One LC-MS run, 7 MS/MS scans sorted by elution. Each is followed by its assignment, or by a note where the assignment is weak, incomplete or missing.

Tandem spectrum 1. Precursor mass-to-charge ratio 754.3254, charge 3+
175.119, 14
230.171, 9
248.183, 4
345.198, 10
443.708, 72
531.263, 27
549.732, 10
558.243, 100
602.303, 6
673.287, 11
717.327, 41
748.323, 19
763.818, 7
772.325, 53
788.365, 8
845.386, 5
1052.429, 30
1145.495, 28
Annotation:
- 175.12: y1
- 230.17: cleaved tag
- 345.20: b1
- 443.71: y8++
- 531.26: b3
- 549.73: y11-NH3++
- 558.24: y11++
- 602.30: b4
- 673.29: y6
- 717.33: b5
- 748.32: parent-NH3+++
- 763.82: y17-NH3++
- 772.33: y17++
- 788.37: b6
- 845.39: b7
- 1145.50: b11
Best match: [TMT6plex]-DADADAGGGADGGDGRGGHSC[Carbamidomethyl]R as its M+1 isotope (0.90)
Theoretical neutral mass: 2258.9522 Da; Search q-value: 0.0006; Protein: EKC/KEOPS complex subunit LAGE3 (LAGE3, Q14657)

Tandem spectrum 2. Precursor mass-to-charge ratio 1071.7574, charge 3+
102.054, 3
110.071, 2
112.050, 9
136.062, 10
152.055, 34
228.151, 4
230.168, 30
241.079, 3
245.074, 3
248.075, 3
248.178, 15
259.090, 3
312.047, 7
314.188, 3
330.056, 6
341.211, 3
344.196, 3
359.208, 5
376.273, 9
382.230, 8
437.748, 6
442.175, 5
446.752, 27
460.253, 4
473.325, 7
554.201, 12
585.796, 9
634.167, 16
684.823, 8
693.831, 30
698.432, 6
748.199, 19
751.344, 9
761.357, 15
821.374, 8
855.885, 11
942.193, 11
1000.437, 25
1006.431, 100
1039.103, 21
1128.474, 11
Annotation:
- 102.05: imm E
- 230.17: cleaved tag
- 359.21: b1
- 382.23: y5++
- 437.75: y6-H2O++
- 446.75: y6++
- 460.25: b2
- 585.80: y8++
- 684.82: y10-H2O++
- 693.83: y10++
- 751.34: y11++
- 761.36: b4
- 821.37: y13-H3PO4++
Best match: [TMT6plex]-ETWDTAEEDS[Phospho]GT[Phospho]DSEYDESGK[TMT6plex]SR as its M+1 isotope (0.25) or [TMT6plex]-ETWDTAEEDS[Phospho]GTDS[Phospho]EYDESGK[TMT6plex]SR as its M+1 isotope (0.15) or [TMT6plex]-ETWDT[Phospho]AEEDSGT[Phospho]DSEYDESGK[TMT6plex]SR as its M+1 isotope (0.10) or [TMT6plex]-ETWDTAEEDS[Phospho]GTDSEYDES[Phospho]GK[TMT6plex]SR as its M+1 isotope (0.05)
The site of the modification is ambiguous.

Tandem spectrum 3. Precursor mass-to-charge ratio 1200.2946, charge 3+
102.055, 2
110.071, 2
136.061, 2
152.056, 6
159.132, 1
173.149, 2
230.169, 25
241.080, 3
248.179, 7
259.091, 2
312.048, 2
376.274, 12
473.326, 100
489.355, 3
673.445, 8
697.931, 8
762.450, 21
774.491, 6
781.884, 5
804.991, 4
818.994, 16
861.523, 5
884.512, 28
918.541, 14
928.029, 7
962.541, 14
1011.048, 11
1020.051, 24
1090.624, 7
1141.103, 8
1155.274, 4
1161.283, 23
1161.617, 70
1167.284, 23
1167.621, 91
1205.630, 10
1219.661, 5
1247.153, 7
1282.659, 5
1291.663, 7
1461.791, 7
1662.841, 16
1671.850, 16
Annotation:
- 102.06: imm E
- 230.17: cleaved tag
- 241.08: int. EE-H2O
- 259.09: int. EE
- 376.27: y1
- 473.33: y2
- 673.45: y4
- 697.93: b6++
- 762.45: b7++
- 774.49: y5
- 818.99: b8++
- 861.52: y6
- 884.51: b9++
- 918.54: y7
- 928.03: b10++
- 962.54: b11-H3PO4++
- 1020.05: b12-H3PO4++
- 1090.62: y9
- 1205.63: b15-H3PO4++
- 1219.66: y10
- 1461.79: y12
Best match: [TMT6plex]-K[TMT6plex]SFSK[TMT6plex]EELMSS[Phospho]DLEETAGSTSIPK[TMT6plex] as its M+1 isotope (0.95)
Theoretical neutral mass: 3596.8708 Da; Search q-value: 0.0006; Protein: Nucleolar protein 56 (NOP56, O00567)

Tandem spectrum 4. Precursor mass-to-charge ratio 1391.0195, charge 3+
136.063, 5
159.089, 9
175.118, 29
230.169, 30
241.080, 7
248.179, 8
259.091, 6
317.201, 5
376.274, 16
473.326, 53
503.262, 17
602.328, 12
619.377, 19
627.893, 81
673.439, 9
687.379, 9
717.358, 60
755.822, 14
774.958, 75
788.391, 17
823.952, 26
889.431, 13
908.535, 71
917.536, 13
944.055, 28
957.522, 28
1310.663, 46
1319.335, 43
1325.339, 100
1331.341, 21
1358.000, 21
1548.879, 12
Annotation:
- 159.09: imm W
- 175.12: y1
- 230.17: cleaved tag
- 241.08: int. EE-H2O
- 259.09: int. EE
- 317.20: b1
- 503.26: b3
- 602.33: b4
- 619.38: y8-NH3++
- 627.89: y8++
- 687.38: y5
- 717.36: b5
- 774.96: y11-H3PO4++
- 788.39: b6
- 823.95: y11++
- 889.43: b7
- 908.54: y14-H3PO4++
- 944.06: y15-H3PO4++
- 957.52: y14++
- 1548.88: y11-H3PO4
Best match: [TMT6plex]-SGEVDATS[Phospho]DQEESVAWALAPAVPQS[Phospho]PLK[TMT6plex]NELRR as its M+2 isotope (0.70) or [TMT6plex]-SGEVDATSDQEES[Phospho]VAWALAPAVPQS[Phospho]PLK[TMT6plex]NELRR as its M+2 isotope (0.10)
The site of the modification is ambiguous.

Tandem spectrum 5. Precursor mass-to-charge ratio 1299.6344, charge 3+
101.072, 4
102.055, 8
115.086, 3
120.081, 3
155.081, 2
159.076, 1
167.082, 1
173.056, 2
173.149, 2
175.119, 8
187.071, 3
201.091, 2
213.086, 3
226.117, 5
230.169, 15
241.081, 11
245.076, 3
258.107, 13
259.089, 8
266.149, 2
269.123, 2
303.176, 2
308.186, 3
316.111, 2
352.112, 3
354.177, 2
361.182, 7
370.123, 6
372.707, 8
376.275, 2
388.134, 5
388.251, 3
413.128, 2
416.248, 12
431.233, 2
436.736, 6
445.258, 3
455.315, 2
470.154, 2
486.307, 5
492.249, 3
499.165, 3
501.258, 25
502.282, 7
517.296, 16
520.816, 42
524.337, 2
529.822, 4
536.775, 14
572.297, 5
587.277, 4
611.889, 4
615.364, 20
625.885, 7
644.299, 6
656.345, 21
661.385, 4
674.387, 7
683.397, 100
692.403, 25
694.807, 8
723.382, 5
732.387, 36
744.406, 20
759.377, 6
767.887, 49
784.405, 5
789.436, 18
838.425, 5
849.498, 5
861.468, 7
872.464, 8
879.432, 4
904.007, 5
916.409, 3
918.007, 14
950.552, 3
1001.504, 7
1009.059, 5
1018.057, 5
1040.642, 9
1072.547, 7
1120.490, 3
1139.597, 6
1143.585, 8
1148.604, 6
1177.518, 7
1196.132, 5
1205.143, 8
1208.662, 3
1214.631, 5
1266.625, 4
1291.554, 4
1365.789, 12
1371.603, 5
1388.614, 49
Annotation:
- 101.07: imm Q
- 102.06: imm E
- 120.08: imm F
- 155.08: int. GP
- 159.08: int. EG-CO
- 175.12: y1
- 187.07: int. EG
- 213.09: int. DP
- 230.17: cleaved tag
- 269.12: int. PNG
- 316.11: int. EGE
- 361.18: y3
- 388.25: a1
- 416.25: b1
- 455.32: int. PK[TMT6plex]
- 486.31: b4++
- 517.30: b2
- 520.82: b5-H3PO4++
- 587.28: y5
- 625.89: b7-H3PO4++
- 644.30: y6
- 683.40: b8-H3PO4++
- 694.81: y14++
- 723.38: b8-H2O++
- 732.39: b8++
- 789.44: b10-H3PO4++
- 838.43: b10++
- 861.47: b12-H3PO4++
- 916.41: y9
- 918.01: b13-H3PO4++
- 1018.06: b15-H3PO4++
- 1120.49: y11
- 1148.60: b17-H3PO4++
- 1177.52: y12
- 1205.14: b18-H3PO4++
- 1291.55: y13
- 1365.79: b8-H3PO4
- 1388.61: y14
Best match: [TMT6plex]-WTPK[TMT6plex]S[Phospho]PLDPDSGLLSC[Carbamidomethyl]TLPNGFGGQSGPEGER as its M+2 isotope (0.99)
Theoretical neutral mass: 3893.8701 Da; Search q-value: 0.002; Protein: Sentrin-specific protease 3 (SENP3, Q9H4L4)

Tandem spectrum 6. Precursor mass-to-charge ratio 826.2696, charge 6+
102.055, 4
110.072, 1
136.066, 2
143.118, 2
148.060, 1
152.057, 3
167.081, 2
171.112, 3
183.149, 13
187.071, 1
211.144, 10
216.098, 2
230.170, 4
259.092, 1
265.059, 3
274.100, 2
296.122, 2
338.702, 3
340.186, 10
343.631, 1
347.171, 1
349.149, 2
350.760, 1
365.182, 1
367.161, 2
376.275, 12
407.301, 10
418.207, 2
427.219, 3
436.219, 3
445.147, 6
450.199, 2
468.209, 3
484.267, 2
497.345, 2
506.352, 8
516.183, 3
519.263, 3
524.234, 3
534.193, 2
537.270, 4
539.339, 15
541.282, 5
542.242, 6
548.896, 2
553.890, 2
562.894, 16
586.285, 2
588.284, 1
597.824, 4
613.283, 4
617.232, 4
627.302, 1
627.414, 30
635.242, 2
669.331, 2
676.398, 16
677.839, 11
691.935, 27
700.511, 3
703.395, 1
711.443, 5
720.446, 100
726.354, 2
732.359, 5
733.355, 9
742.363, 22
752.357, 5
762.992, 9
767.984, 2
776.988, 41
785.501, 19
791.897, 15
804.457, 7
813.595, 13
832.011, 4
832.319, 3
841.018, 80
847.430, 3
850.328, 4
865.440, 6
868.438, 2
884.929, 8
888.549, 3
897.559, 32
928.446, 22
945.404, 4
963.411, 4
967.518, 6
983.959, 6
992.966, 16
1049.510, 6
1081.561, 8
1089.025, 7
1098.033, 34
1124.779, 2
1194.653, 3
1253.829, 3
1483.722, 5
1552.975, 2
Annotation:
- 102.06: imm E
- 110.07: imm H
- 143.12: int. GL-CO
- 171.11: int. GL
- 183.15: int. IP-CO
- 187.07: int. EG
- 211.14: int. IP
- 216.10: int. SQ
- 230.17: cleaved tag
- 259.09: int. EE
- 265.06: int. PS[Phospho]
- 338.70: y3++
- 340.19: int. PLE
- 350.76: b2++
- 376.28: y1
- 407.30: b3++
- 427.22: int. PLES
- 484.27: y5++
- 497.35: b5-H2O++
- 506.35: b5++
- 534.19: int. PS[Phospho]PTA
- 539.34: y2
- 541.28: y6++
- 542.24: int. PLESD
- 553.89: b6-H2O++
- 562.89: b6++
- 586.29: int. PTATSQ
- 597.82: y7++
- 613.28: int. PLESDA
- 627.30: int. PTLEEG
- 627.41: b7++
- 635.24: int. PS[Phospho]PTAT
- 669.33: y8-NH3++
- 676.40: y3
- 677.84: y8++
- 691.94: b8++
- 700.51: b2
- 711.44: b9-H2O++
- 720.45: b9++
- 732.36: y16+++
- 733.36: y9-H2O++
- 742.36: y9++
- 767.98: b10-H2O++
- 776.99: b10++
- 791.90: y10++
- 804.46: y4
- 813.60: b3
- 832.01: b11-H2O++
- 841.02: b11++
- 884.93: y12++
- 888.55: b12-H2O++
- 897.56: b12++
- 928.45: y13++
- 967.52: y5
- 983.96: y14-H2O++
- 992.97: y14++
- 1049.51: y15++
- 1081.56: y6
- 1089.03: y16-H2O++
- 1098.03: y16++
- 1124.78: b6
- 1194.65: y7
- 1253.83: b7
- 1483.72: y9
- 1552.98: b10
Best match: [TMT6plex]-K[TMT6plex]IIPTLEEGLQLPS[Phospho]PTATSQLPLESDAVEC[Carbamidomethyl]LNYQHYK[TMT6plex] as its M+2 isotope (0.60) or [TMT6plex]-K[TMT6plex]IIPTLEEGLQLPSPTATS[Phospho]QLPLESDAVEC[Carbamidomethyl]LNYQHYK[TMT6plex] as its M+2 isotope (0.20) or [TMT6plex]-K[TMT6plex]IIPTLEEGLQLPSPTAT[Phospho]SQLPLESDAVEC[Carbamidomethyl]LNYQHYK[TMT6plex] as its M+2 isotope (0.05) or [TMT6plex]-K[TMT6plex]IIPTLEEGLQLPSPT[Phospho]ATSQLPLESDAVEC[Carbamidomethyl]LNYQHYK[TMT6plex] as its M+2 isotope (0.05)
The site of the modification is ambiguous.
Protein: Heterogeneous nuclear ribonucleoprotein K (HNRNPK, P61978)

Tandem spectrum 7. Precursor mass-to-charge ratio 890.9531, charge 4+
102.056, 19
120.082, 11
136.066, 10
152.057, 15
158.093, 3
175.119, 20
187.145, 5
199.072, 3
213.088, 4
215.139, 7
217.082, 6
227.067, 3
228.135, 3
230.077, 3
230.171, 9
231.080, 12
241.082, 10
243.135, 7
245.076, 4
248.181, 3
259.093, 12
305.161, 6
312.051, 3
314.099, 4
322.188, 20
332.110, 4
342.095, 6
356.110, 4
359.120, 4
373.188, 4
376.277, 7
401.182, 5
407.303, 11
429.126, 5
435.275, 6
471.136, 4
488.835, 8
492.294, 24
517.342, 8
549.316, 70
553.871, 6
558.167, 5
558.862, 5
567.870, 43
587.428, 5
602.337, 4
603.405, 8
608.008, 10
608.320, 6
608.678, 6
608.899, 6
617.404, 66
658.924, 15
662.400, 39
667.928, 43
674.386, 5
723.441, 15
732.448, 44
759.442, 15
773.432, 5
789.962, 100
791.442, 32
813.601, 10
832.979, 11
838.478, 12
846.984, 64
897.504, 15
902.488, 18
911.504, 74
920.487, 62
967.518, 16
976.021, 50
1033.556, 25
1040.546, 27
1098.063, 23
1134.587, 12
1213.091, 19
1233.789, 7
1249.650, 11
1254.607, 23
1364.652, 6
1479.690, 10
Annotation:
- 102.06: imm E
- 120.08: imm F
- 158.09: y1-NH3
- 175.12: y1
- 187.15: int. TL-CO
- 199.07: int. DT-H2O
- 215.14: int. TL
- 217.08: int. DT
- 227.07: int. ED-H2O
- 228.14: int. LGG
- 230.08: int. DN
- 230.17: cleaved tag
- 241.08: int. EE-H2O
- 243.14: int. LE
- 245.08: int. ED
- 259.09: int. EE
- 305.16: y2-NH3
- 314.10: int. DDT-H2O
- 322.19: y2
- 332.11: int. DDT
- 359.12: int. EDN
- 407.30: b3++
- 435.28: y3
- 488.84: b4++
- 492.29: y4
- 517.34: b5++
- 549.32: y5
- 558.86: b6-H2O++
- 567.87: b6++
- 587.43: b1
- 617.40: b7++
- 658.92: b8-H2O++
- 662.40: y6
- 667.93: b8++
- 723.44: b9-H2O++
- 732.45: b9++
- 773.43: y7-H2O
- 789.96: b10++
- 791.44: y7
- 813.60: b3
- 838.48: b11-NH3++
- 846.98: b11++
- 911.50: b12++
- 920.49: y8
- 967.52: b13-NH3++
- 976.02: b13++
- 1040.55: b14++
- 1098.06: b15++
- 1213.09: b17++
- 1233.79: b7
- 1249.65: y11
- 1254.61: b18-H2O++
- 1479.69: y13
Best match: [TMT6plex]-K[TMT6plex]LIYGTVTEDNEEEDDDTLEELGGLFR as its M+2 isotope (0.99)
Theoretical neutral mass: 3557.7667 Da; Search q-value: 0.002; Protein: Ribosome biogenesis protein BMS1 homolog (BMS1, Q14692)

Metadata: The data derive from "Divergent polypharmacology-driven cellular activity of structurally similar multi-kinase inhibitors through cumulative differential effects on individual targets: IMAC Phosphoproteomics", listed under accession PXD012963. The biological material was derived from Homo sapiens. The sample: strain: NCI-H1155; material: cells; health: lung cancer cell line; dose: 1 µM; time: 3 h; extract: IMAC phosphopeptide enrichment; tmt channels: DMSO vehicle, foretinib, cabozantinib (duplicates each). Enzyme used for proteolysis: trypsin. The mass spectrometer was Q Exactive.